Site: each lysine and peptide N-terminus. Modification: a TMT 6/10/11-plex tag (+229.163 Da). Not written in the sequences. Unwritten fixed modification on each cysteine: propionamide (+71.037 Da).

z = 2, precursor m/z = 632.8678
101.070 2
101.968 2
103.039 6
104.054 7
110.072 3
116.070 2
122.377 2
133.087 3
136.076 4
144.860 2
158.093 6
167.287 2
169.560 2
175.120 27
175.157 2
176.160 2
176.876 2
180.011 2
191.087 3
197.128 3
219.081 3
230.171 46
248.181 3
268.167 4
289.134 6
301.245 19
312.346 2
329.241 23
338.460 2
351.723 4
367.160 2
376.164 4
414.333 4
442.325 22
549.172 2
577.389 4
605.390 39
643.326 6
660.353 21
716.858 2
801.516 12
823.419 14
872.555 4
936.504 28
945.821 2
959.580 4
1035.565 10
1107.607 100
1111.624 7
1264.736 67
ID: VLYPVASMR 0.99
Modifications: only the fixed ones
Chemical formula: C55[13C]4H98N13[15N]O14S
Mass error: -0.1 ppm
Share of listed intensity explained: 69%
Backbone bonds with an ion: 7 of 8
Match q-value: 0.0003
Order not shown by the fragments: P4-V5
Ion assignments: 1264.736 p, 230.171 whole tag, 605.390 b3, 936.504 y8, 175.120 y1, 329.241 b1, 442.325 b2, 660.353 y6, 301.245 a1, 823.419 y7, 801.516 b5, 104.054 immonium M, 289.134 y2-NH3, 158.093 y1-NH3, 643.326 y6-NH3, 268.167 internal-PVA, 959.580 b7, 577.389 a3, 872.555 b6, 376.164 y3-NH3, 136.076 immonium Y, 414.333 a2, 197.128 internal-PV, 191.087 internal-SM-CO, 219.081 internal-SM

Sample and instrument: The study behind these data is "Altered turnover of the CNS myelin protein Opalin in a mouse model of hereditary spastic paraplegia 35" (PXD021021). The sample analysed here came from Mus musculus. Recorded for this sample: material: brain myelin; mixed conditions: wild type and FA2H knockout at 6, 13 and 17 months. Protein digestion was performed with trypsin. MS instrument: LTQ Orbitrap Velos. Peaks come from MaxQuant's processed lists, in which most multiply charged fragments are given as 1+.